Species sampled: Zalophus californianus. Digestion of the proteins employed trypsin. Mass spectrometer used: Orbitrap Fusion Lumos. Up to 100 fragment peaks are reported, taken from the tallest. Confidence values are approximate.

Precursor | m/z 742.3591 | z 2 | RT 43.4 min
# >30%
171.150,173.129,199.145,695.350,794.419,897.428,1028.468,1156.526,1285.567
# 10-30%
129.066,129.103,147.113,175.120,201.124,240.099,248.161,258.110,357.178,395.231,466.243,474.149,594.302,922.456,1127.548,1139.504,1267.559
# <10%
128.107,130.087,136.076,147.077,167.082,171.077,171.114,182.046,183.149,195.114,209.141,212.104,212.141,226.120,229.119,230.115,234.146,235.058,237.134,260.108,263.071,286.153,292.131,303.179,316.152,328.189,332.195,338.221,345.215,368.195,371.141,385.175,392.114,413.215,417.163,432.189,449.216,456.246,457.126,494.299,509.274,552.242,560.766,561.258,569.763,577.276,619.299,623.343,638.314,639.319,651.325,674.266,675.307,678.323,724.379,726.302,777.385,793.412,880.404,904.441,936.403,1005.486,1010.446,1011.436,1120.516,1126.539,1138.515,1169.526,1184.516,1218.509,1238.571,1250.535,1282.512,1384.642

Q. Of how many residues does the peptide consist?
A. 12 residues.

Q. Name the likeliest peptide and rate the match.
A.
1) VVEQMCVTQYQR (confidence 0.99)

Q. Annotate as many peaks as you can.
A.
mz,ion
175.120,y1 +R
303.179,y2 +Q
466.243,y3 +Y
594.302,y4 +Q
695.350,y5 +T
794.419,y6 +V
897.428,y7 +C
449.216,y7(2+)
1028.468,y8 +M
1156.526,y9 +Q
1285.567,y10 +E
1384.642,y11 +V
199.145,b2 +VV
328.189,b3 +E
456.246,b4 +Q
286.153,y2-17
577.276,y4-17
678.323,y5-17
777.385,y6-17
880.404,y7-17
1011.436,y8-17
1138.515,y9-18
1139.504,y9-17
569.763,y9-18(2+)
1267.559,y10-18
171.150,a2
173.129,VT-28 internal
201.124,VT internal
212.104,TQ-18 internal
229.119,VE internal
230.115,TQ internal
235.058,MC internal
240.099,EQ-18 internal
258.110,EQ internal
260.108,QM internal
292.131,QY internal
357.178,VEQ internal
136.076,imm Y

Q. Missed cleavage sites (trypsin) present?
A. Zero missed sites.